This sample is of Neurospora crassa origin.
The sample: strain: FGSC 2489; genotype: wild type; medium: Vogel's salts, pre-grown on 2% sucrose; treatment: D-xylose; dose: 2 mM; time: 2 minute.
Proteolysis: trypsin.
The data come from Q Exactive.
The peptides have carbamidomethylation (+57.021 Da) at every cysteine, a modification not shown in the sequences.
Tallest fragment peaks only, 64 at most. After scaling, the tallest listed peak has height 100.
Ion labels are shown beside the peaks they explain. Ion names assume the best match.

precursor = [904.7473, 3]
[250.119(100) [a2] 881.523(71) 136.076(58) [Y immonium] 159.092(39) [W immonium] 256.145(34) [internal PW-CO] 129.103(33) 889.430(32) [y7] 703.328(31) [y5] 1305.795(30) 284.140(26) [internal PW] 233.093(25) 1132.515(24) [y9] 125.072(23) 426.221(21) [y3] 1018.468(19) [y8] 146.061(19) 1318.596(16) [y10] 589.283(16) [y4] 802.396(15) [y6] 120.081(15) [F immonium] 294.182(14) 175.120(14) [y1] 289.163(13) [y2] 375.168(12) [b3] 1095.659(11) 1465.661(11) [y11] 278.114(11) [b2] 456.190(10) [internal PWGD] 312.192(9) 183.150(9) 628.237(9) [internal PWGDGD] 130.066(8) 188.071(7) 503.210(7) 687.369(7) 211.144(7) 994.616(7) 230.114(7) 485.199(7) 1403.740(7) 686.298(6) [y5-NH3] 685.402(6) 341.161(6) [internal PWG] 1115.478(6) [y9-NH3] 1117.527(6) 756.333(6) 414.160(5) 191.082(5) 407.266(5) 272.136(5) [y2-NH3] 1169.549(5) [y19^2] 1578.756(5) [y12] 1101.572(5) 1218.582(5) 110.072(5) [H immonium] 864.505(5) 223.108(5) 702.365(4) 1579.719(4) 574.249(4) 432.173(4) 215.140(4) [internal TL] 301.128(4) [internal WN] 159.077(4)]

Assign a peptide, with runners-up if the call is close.
NYPWGDGDKTLFWNESVNYHNR
Certainty: confident